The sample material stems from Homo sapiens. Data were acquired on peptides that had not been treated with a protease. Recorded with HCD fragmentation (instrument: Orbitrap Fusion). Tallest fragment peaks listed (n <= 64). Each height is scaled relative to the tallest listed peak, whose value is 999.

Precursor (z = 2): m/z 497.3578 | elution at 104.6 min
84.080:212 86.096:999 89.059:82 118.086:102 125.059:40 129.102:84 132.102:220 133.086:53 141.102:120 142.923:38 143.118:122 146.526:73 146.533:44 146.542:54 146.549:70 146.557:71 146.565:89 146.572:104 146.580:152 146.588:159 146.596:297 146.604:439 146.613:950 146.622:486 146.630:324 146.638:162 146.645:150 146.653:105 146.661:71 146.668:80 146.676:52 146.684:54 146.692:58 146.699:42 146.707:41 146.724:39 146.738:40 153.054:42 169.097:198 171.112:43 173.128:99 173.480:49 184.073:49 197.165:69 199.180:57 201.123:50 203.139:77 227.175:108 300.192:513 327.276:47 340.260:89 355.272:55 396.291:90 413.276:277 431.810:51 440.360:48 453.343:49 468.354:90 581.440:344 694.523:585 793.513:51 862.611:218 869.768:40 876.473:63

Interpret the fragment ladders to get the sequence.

The precursor at m/z 497.3578 with charge 2+ has a neutral mass of 992.701 Da.

y series from the C-terminal end, starting value H2O + H+ (19.018):
y1 132.102: +113.084 = L/I
y2 203.139: +71.037 = A
y3 300.192: +97.053 = P
y4 413.276: +113.084 = L/I
Delta (MH+ - last y): 580.43 = unidentified residues

b ladder as read from the N-terminus, with a proton (1.007) as the base:
b? 355.272: +354.265 = unidentified residues
b? 468.354: +113.082 = L/I
b? 581.440: +113.086 = L/I
b? 694.523: +113.083 = L/I
b? 862.611: +168.088 = possibly A + P (order not shown)
From the last b ion to the whole peptide (MH+, less water): 113.09 = L/I

Sequence with mass gaps: [354.265]LLLPAL. Mass does not tell L from I, so L stands for either.

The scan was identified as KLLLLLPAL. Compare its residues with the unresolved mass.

Gap 354.265 -> KLL (354.263)
Its calculated mass is 992.700 Da, and the precursor gives 992.701.

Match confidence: very high
Peak annotations: {"86.096": "imm(L/I)", "694.523": "b6+", "300.192": "y3+", "581.440": "b5+", "413.276": "y4+", "132.102": "y1+", "862.611": "b8+", "84.080": "imm(K-NH3)", "396.291": "b7++", "468.354": "b4+", "340.260": "internal-LLL", "203.139": "y2+", "355.272": "b3+", "431.810": "b8++", "453.343": "internal-LLLL", "440.360": "a4+", "327.276": "a3+"}